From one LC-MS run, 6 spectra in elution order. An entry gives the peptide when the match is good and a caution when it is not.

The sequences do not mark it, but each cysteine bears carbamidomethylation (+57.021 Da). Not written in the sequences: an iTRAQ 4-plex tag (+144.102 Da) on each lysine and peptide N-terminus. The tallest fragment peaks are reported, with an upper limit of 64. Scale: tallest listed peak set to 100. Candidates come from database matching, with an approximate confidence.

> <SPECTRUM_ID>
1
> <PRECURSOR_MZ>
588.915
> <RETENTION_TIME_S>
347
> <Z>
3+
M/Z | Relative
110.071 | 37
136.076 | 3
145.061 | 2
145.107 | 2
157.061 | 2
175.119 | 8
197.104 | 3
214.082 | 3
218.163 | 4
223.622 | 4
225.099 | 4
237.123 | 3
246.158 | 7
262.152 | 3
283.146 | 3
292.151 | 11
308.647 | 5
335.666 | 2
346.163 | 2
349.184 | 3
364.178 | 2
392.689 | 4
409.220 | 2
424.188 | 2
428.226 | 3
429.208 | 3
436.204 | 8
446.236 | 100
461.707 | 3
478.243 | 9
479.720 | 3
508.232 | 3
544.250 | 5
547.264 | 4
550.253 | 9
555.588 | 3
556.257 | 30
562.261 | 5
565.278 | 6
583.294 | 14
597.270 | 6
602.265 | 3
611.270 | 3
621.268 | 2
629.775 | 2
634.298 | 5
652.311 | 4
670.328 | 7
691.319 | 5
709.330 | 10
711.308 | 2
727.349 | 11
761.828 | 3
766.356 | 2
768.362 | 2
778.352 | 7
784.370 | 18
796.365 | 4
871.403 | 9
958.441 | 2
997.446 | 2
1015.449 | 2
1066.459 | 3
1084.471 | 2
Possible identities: {"TYS[+79.9663]SSGSSGGSHPSSR": "very likely", "TYSS[+79.9663]SGSSGGSHPSSR": "long shot"}
Intensity explained: 81%
Interpreted peaks for the first candidate:
110.071 immonium H
136.076 immonium Y
145.061 int(SG)
175.119 y1
197.104 int(SH-28)
218.163 a1
223.622 y4(2+)
225.099 int(SH)
246.158 b1
262.152 y2
283.146 y5-18(2+)
292.151 y5(2+)
335.666 y6(2+)
349.184 y3
364.178 y7(2+)
392.689 y8(2+)
409.220 b2
428.226 y4-18
429.208 y4-17
436.204 y9(2+)
446.236 y4
478.243 b3-98
479.720 y10(2+)
508.232 y11(2+)
556.257 parent-98(3+)
565.278 b4-98
583.294 y5
611.270 b12-98(2+)
629.775 y14-98(2+)
652.311 b5-98
670.328 y6
709.330 b6-98
711.308 y15-98(2+)
727.349 y7
766.356 y8-18
784.370 y8
796.365 b7-98
871.403 y9
958.441 y10
1015.449 y11
1084.471 b11-98

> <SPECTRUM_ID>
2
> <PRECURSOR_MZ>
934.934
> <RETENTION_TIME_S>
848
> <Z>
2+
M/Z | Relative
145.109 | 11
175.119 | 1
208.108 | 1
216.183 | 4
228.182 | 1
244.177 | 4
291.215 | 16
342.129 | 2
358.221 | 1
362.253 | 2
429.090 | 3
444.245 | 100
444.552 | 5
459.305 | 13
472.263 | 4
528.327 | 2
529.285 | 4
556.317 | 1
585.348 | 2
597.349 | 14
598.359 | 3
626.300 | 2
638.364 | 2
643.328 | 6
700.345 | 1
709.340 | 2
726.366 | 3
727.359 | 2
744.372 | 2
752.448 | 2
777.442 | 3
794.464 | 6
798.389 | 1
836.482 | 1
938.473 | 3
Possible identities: {"VNNGNTAPEDSS[+79.9663]PAK": "very likely"}
Intensity explained: 33%
Interpreted peaks:
145.109 intact tag
216.183 a1
244.177 b1
291.215 y1
342.129 int(PED)
358.221 b2
362.253 y2
459.305 y3
472.263 b3
528.327 y4-98
529.285 b4
626.300 y4
643.328 b5
726.366 b6-18
744.372 b6
798.389 b7-17

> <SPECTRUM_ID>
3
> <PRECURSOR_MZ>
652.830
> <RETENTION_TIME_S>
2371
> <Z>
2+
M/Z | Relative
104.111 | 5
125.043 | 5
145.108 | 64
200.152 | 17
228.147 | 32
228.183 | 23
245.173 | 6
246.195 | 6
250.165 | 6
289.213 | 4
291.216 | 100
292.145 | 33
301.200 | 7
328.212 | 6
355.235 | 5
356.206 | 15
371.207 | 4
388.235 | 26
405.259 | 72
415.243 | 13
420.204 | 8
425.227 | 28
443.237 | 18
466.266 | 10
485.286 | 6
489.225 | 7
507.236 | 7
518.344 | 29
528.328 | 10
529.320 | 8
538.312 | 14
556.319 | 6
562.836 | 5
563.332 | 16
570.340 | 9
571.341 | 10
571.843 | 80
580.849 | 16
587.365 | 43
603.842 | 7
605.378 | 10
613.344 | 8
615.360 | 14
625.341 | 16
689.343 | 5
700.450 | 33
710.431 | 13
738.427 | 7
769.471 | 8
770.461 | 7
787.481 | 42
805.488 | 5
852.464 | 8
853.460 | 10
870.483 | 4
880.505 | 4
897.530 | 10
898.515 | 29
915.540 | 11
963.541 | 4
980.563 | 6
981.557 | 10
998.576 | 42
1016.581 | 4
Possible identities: {"M[+15.9949]QSLS[+79.9663]LNK": "near certain"}
Intensity explained: 48%
Interpreted peaks:
145.108 intact tag
291.216 y1
292.145 b1
356.206 b2-64
388.235 y2-17
405.259 y2
420.204 b2
443.237 y6(2+)
489.225 b3-18
507.236 b3
518.344 y3
556.319 b4-64
587.365 y4-98
603.842 parent-98(2+)
689.343 b5-98
700.450 y5-98
787.481 y6-98
915.540 y7-98

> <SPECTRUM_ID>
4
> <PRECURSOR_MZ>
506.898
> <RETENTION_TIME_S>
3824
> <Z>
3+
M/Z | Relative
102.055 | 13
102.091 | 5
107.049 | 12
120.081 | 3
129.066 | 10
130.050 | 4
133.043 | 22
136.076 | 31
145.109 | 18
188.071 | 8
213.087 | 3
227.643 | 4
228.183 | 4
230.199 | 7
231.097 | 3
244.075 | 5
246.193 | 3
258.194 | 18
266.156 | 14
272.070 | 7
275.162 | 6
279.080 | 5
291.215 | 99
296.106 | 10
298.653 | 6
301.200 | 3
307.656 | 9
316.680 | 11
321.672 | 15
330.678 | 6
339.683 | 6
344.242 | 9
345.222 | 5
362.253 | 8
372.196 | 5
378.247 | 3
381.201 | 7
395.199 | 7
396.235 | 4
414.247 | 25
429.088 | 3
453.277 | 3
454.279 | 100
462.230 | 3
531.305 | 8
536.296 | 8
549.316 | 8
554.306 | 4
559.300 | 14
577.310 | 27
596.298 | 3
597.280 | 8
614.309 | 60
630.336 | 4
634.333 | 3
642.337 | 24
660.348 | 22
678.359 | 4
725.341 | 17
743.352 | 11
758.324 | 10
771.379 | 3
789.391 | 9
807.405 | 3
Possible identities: {"LSS[+79.9663]YTECYK": "very likely"}
Intensity explained: 62%
Interpreted peaks:
102.055 immonium E
133.043 immonium C(cam)
136.076 immonium Y
145.109 intact tag
213.087 int(TE-18)
227.643 y2(2+)
230.199 a1
231.097 int(TE)
258.194 b1
291.215 y1
307.656 y3(2+)
345.222 b2
414.247 b3-98
454.279 y2
577.310 b4-98
596.298 y3-18
597.280 y3-17
614.309 y3
678.359 b5-98
725.341 y4-18
743.352 y4
758.324 b5-18
807.405 b6-98

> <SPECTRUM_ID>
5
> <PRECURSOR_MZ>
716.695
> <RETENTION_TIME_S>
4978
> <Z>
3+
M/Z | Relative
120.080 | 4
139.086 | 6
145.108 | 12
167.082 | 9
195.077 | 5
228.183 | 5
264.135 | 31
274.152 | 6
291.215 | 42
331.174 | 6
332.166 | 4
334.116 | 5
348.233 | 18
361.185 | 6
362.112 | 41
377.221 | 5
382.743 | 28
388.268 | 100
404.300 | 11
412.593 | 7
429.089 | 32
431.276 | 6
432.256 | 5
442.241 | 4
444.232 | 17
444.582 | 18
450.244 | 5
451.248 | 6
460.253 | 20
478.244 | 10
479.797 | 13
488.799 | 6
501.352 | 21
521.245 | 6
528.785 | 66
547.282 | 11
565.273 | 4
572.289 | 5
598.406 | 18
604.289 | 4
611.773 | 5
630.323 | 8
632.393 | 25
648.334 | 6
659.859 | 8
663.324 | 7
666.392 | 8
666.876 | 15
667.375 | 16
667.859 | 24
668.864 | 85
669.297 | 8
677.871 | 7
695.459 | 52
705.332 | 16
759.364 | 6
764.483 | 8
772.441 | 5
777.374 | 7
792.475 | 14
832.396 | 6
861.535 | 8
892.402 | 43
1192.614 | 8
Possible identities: {"ESVSTEDLSPPS[+79.9663]PPLPK": "near certain"}
Intensity explained: 54%
Interpreted peaks:
145.108 intact tag
274.152 b1
291.215 y1
348.233 y5(2+)
361.185 b2
362.112 int(PPS[+79.9663])
382.743 y6-98(2+)
388.268 y2
432.256 a3
442.241 b3-18
460.253 b3
479.797 y8-98(2+)
501.352 y3
528.785 y8(2+)
547.282 b4
598.406 y4
630.323 b5-18
648.334 b5
669.297 int(PPS[+79.9663]PPL)
695.459 y5
759.364 b6-18
764.483 y6-98
777.374 b6
861.535 y7-98
892.402 b7

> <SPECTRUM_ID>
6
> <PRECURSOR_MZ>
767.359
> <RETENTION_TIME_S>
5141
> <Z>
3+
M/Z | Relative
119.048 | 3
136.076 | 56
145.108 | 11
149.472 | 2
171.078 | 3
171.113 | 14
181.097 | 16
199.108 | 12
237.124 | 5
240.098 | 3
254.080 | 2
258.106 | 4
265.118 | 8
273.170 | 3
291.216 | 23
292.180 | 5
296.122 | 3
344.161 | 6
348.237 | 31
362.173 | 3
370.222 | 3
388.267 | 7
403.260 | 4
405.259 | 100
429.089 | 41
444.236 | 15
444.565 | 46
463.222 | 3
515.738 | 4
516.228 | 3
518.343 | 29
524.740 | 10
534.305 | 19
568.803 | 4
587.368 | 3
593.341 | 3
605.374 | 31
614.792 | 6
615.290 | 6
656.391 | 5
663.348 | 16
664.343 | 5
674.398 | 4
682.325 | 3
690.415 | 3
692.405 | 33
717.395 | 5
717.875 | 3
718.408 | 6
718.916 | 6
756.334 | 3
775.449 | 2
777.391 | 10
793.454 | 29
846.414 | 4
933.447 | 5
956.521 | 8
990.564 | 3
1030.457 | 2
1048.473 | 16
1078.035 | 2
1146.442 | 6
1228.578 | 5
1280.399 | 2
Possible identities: {"FLEENS[+79.9663]SDPTYTSSLGGK": "likely", "FLEENSS[+79.9663]DPTYTSSLGGK": "long shot"}
Interpreted peaks for the first candidate:
136.076 immonium Y
145.108 intact tag
171.113 int(LG)
181.097 int(PT-18)
199.108 int(PT)
237.124 int(TY-28)
265.118 int(TY)
291.216 y1
292.180 b1
344.161 int(PTY-18)
348.237 y2
362.173 int(PTY)
405.259 b2
463.222 int(PTYT)
518.343 y4
534.305 b3
568.803 y10-18(2+)
587.368 y5-18
605.374 y5
663.348 b4
674.398 y6-18
692.405 y6
775.449 y7-18
777.391 b5
793.454 y7
846.414 b6-98
933.447 b7-98
956.521 y8
1048.473 b8-98
1146.442 b8

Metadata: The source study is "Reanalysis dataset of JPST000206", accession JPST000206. Sample: Homo sapiens. Quantitative phosphoproteomics comparing a metastatic clone of the colorectal cancer cell line HCT116 with its non-metastatic parent clone. Proteins were cut into peptides with trypsin. The spectra were recorded on LTQ Orbitrap Velos.